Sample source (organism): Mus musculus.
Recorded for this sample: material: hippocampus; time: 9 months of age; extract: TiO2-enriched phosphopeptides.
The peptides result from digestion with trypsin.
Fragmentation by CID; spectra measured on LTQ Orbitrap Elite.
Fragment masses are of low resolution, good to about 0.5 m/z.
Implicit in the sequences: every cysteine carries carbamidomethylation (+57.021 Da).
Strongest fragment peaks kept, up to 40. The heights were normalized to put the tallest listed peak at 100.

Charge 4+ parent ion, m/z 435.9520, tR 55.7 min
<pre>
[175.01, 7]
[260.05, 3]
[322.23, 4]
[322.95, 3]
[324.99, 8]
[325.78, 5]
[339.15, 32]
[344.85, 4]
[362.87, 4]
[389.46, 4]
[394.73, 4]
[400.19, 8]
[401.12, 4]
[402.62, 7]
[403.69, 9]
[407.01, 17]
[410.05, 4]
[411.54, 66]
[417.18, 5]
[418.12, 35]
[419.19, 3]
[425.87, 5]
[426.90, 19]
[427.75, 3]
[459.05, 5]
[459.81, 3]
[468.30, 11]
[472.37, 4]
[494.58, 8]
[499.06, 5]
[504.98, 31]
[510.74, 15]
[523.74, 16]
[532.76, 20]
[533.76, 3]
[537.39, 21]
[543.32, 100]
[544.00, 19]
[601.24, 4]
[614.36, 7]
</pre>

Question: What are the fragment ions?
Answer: 260.05: y2 +LK, 614.36: y9(2+), 504.98: y11(3+) +RE, 543.32: y12(3+) +D, 339.15: b5(2+) or y5(2+), 403.69: b6(2+) or y6(2+), 468.30: y7(2+) or b7(2+), 523.74: b8-H2O(2+) or y8-H2O(2+), 532.76: y8(2+) or b8(2+), 411.54: parent-H3PO4(4+)

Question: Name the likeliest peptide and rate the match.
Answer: LDREYEEEIHS[Phospho]LK
Chance of being right: 99%

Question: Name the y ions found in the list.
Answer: y2, y9, y11 and y12.

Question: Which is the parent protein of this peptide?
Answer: SynGAP alpha2 isoform (Syngap1, A0A2S1B6B8), residues 1174 to 1186.

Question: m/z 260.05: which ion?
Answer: m/z 260.05 = y2; the last 2 residues (LK), charge 1+.